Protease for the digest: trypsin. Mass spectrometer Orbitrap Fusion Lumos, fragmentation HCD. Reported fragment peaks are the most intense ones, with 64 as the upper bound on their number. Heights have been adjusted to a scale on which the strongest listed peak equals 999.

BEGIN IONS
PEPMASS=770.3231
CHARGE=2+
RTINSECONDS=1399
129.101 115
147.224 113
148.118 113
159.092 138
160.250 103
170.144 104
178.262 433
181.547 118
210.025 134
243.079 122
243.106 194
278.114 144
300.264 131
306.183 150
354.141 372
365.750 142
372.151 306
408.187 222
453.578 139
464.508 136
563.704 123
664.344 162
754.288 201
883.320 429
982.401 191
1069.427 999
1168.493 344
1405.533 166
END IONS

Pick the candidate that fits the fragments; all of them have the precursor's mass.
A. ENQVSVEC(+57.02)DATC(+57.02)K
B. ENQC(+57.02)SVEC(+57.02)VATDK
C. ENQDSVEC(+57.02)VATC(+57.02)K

ENQVSVEC(+57.02)DATC(+57.02)K, option A.

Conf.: confident, 99%
Identified fragments: 129.101 y1-H2O+, 243.106 internal-NQ, 354.141 b3-H2O+, 372.151 b3+, 408.187 y3+, 754.288 y6+, 883.320 y7+, 982.401 y8+, 1069.427 y9+, 1168.493 y10+